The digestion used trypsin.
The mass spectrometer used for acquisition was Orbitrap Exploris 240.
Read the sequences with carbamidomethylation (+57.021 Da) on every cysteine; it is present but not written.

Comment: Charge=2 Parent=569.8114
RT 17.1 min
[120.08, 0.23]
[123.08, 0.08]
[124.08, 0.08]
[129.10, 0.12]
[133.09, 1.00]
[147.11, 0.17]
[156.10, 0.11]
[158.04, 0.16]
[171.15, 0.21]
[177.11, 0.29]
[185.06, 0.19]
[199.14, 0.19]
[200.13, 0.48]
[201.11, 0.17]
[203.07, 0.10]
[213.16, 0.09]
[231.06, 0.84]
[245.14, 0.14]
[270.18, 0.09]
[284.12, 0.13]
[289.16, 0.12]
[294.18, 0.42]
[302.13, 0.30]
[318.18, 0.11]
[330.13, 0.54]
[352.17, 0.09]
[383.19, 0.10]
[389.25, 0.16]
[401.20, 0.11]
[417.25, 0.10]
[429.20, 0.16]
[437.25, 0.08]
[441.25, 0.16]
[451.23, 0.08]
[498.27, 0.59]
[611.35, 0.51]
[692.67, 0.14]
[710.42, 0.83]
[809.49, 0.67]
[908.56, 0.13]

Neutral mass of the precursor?
Applying (m/z − 1.00728) × 2 yields 1137.608 Da.

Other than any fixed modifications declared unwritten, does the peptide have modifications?
No modification to report.

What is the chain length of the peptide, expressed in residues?
It has 10 residues.

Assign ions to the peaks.
| m/z | ion |
|---|---|
| 147.11 | y1 +K |
| 294.18 | y2 +F |
| 441.25 | y3 +F |
| 498.27 | y4 +G |
| 611.35 | y5 +I |
| 710.42 | y6 +V |
| 809.49 | y7 +V |
| 908.56 | y8 +V |
| 231.06 | b2 +DD |
| 330.13 | b3 +V |
| 429.20 | b4 +V |
| 129.10 | y1-H2O |
| 203.07 | a2 |
| 302.13 | a3 |
| 401.20 | a4 |
| 171.15 | internal VV-CO |
| 199.14 | internal VV |
| 213.16 | internal VI |
| 270.18 | internal VIG |
| 318.18 | internal IGF |
| 352.17 | internal GFF |
| 417.25 | internal VIGF |
| 120.08 | imm(F) |

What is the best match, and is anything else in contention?
DDVVVIGFFK
Confidence in the match: 99%

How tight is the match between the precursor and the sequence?
We calculate m/z 569.8108, so the error is +1.1 ppm.

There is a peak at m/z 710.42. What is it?
The m/z 710.42 peak is y6, meaning the last 6 residues (VIGFFK), charge 1+.

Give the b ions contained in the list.
b2, b3 and b4.

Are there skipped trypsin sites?
Missed cleavages: none.